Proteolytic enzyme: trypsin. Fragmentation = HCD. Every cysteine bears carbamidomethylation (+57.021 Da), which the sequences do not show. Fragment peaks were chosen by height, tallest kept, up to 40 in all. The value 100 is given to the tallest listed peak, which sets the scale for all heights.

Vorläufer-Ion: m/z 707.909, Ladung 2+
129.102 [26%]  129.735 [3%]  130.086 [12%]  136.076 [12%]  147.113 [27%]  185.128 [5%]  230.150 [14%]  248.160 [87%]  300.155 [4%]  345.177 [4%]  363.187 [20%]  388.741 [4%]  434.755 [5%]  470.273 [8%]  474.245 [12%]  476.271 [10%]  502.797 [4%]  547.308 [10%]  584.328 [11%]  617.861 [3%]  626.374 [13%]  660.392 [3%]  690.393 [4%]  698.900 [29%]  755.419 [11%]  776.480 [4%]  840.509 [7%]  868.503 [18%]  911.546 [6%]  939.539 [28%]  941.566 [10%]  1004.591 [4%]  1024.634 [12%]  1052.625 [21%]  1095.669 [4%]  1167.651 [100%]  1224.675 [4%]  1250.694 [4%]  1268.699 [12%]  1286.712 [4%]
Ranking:
  YPGRPLAIALDTK, secure, 99%
Modifications: none
Formula: C65H107N17O18
Monoisotopic mass: 1413.7980 Da
Explained intensity: 94%
Bonds covered: 8 of 12
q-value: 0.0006
Termini: one end was not made by the enzyme
Ions assigned:
129.102 [26%][y1-H2O]  129.735 [3%][none]  130.086 [12%][y1-NH3]  136.076 [12%][imm(Y)]  147.113 [27%][y1]  185.128 [5%][int(LA)]  230.150 [14%][y2-H2O]  248.160 [87%][y2]  300.155 [4%][int(ALD)]  345.177 [4%][y3-H2O]  363.187 [20%][y3]  388.741 [4%][none]  434.755 [5%][b8++]  470.273 [8%][b9++]  474.245 [12%][b4]  476.271 [10%][y4]  502.797 [4%][none]  547.308 [10%][y5]  584.328 [11%][b11++]  617.861 [3%][y12-NH3++]  626.374 [13%][y12++]  660.392 [3%][y6]  690.393 [4%][none]  698.900 [29%][precursor-H2O++]  755.419 [11%][b7]  776.480 [4%][none]  840.509 [7%][a8]  868.503 [18%][b8]  911.546 [6%][a9]  939.539 [28%][b9]  941.566 [10%][y9]  1004.591 [4%][none]  1024.634 [12%][a10]  1052.625 [21%][b10]  1095.669 [4%][none]  1167.651 [100%][b11]  1224.675 [4%][none]  1250.694 [4%][b12-H2O]  1268.699 [12%][b12]  1286.712 [4%][none]